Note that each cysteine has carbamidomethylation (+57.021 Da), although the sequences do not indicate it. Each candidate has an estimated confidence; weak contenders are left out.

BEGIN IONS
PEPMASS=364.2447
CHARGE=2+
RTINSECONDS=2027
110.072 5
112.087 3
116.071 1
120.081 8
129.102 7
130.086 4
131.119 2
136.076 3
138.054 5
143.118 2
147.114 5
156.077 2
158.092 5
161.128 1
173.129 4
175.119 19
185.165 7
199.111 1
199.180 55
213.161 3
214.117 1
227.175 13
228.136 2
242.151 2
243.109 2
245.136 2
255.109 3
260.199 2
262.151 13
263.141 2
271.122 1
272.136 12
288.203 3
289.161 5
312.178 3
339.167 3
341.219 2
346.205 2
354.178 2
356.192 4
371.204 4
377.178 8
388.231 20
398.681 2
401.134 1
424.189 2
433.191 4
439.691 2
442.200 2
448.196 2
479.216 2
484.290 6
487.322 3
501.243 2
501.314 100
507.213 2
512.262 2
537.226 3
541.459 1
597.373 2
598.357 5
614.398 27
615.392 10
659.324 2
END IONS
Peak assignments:
ion	m/z
y1 +R	175.119
y3 +GG	289.161
y4 +V	388.231
y5 +L	501.314
y6 +L	614.398
b2 +IL	227.175
y1-NH3	158.092
y3-NH3	272.136
y4-NH3	371.204
y5-NH3	484.290
y6-NH3	597.373
a2	199.180
int. LV-CO	185.165
int. LV	213.161
int. VGG	214.117
imm R-NH3	112.087
Best candidate: ILLVGGR [very likely, 95%]
Intensity explained: 65%; Protein: Kelch-like protein 34 (KLHL34, Q8N239); Protein positions: 282-288; Species: Homo sapiens; Residues whose order the peaks leave open: none

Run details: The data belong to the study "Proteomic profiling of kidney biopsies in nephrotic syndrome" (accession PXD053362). Derived from Homo sapiens. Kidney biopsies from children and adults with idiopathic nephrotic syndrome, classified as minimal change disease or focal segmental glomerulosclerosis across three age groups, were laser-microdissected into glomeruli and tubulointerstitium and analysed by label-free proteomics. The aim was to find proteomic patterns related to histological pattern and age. Experimental condition: material: laser-microdissected kidney biopsy tissue (FFPE); clinical group: idiopathic nephrotic syndrome. Protein cleavage by trypsin. Instrument: Orbitrap Exploris 480; fragmentation: HCD.